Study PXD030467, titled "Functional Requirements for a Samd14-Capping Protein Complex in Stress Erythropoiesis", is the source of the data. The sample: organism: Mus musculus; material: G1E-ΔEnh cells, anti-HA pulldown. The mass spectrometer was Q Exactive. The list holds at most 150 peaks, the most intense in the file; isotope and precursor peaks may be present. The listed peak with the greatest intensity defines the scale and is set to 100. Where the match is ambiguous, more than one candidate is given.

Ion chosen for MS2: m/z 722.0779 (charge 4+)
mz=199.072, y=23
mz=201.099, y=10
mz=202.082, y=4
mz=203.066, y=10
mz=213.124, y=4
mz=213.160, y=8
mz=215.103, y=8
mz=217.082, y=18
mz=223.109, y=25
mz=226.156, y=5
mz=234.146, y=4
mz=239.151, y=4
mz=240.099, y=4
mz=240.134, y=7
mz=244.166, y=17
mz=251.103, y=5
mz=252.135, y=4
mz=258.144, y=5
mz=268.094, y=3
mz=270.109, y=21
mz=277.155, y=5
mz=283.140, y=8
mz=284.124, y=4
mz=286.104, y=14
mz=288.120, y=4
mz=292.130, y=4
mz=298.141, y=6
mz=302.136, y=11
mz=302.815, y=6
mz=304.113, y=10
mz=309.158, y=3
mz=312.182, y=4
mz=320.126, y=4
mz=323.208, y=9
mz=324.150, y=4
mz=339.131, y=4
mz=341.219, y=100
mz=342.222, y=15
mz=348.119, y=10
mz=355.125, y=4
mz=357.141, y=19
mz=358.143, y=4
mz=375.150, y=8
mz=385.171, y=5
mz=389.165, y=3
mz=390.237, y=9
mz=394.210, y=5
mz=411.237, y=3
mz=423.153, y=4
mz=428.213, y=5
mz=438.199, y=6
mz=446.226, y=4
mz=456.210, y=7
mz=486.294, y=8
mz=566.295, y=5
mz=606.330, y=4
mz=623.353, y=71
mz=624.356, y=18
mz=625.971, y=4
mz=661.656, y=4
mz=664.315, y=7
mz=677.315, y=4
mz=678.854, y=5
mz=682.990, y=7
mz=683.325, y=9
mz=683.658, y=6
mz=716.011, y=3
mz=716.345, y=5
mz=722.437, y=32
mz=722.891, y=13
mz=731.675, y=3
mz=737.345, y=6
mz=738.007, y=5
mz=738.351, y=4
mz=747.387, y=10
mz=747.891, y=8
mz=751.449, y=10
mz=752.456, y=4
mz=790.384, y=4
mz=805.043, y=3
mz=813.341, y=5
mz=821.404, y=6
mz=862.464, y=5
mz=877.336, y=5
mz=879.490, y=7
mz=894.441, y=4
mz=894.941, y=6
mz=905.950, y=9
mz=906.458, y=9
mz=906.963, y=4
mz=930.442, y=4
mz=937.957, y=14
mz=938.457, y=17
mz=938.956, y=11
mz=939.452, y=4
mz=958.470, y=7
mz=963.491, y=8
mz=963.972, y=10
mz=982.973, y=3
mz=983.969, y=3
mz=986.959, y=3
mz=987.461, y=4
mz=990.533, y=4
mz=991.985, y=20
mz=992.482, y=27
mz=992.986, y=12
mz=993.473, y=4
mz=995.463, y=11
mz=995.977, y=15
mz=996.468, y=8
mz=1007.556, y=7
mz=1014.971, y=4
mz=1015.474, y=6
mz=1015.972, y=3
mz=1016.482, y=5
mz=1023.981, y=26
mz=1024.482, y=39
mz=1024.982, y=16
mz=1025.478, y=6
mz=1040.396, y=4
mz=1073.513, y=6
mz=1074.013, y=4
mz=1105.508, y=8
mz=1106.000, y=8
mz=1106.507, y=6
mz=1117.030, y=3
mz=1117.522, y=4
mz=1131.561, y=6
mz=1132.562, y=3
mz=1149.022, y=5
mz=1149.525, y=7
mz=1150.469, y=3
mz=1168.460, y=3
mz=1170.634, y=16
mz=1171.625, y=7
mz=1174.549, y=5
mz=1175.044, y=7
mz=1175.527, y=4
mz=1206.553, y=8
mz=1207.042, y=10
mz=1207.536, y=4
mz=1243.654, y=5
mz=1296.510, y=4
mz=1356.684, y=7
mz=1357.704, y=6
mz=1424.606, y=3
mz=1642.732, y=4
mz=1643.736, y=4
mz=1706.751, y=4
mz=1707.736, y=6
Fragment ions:
ion	m/z
y2	244.166
y3	341.219
y6	623.353
y6++	312.182
y7	751.449
y9	1007.556
y10	1170.634
y11++	678.854
y12++	747.387
y14++	894.441
y15++	937.957
y16++	995.463
y17++	1023.981
y17+++	682.990
y18++	1105.508
y18+++	737.345
y19++	1149.022
y20++	1206.553
b3	288.120
b4	375.150
y2-H2O	226.156
y3-H2O	323.208
y6-NH3	606.330
y9-NH3	990.533
y15-CH4SO++	905.950
y16-NH3++	986.959
y17-CH4SO++	991.985
y17-H2O++	1014.971
y17-NH3++	1015.474
y18-CH4SO++	1073.513
y19-CH4SO++	1117.030
y20-CH4SO++	1174.549
b3-H2O	270.109
b4-H2O	357.141
b5-H2O	456.210
internal SE-H2O	199.072
internal DS	203.066
internal VD	215.103
internal SE	217.082
internal SY-CO	223.109
internal SY	251.103
internal PGQ	283.140
internal SVD-H2O	284.124
internal SES-H2O	286.104
internal YQ	292.130
internal SVD	302.136
internal SES	304.113
internal HW	324.150
internal SVDS	389.165
internal QKPG	411.237
internal DSYG	423.153
y3 isotope	342.222
b4-H2O isotope	358.143
y6 isotope	624.356
y17+++ isotope	683.325
y17+++ 2nd isotope	683.658
y12++ isotope	747.891
y7 isotope	752.456
y14++ isotope	894.941
y15-CH4SO++ isotope	906.458
y15-CH4SO++ 2nd isotope	906.963
y15++ isotope	938.457
y15++ 2nd isotope	938.956
y15++ 3rd isotope	939.452
y16-NH3++ isotope	987.461
y17-CH4SO++ isotope	992.482
y17-CH4SO++ 2nd isotope	992.986
y17-CH4SO++ 3rd isotope	993.473
y16++ isotope	995.977
y16++ 2nd isotope	996.468
y17-NH3++ isotope	1015.972
y17-NH3++ 2nd isotope	1016.482
y17++ isotope	1024.482
y17++ 2nd isotope	1024.982
y17++ 3rd isotope	1025.478
y18-CH4SO++ isotope	1074.013
y18++ isotope	1106.000
y18++ 2nd isotope	1106.507
y19-CH4SO++ isotope	1117.522
y19++ isotope	1149.525
y10 isotope	1171.625
y20-CH4SO++ isotope	1175.044
y20-CH4SO++ 2nd isotope	1175.527
y20++ isotope	1207.042
y20++ 2nd isotope	1207.536
Top candidate: ASESVDSYGN[+0.9840]SFM[+15.9949]HWYQQKPGQPPK (very high)
Mass error: +2.2 ppm
Explained intensity: 72%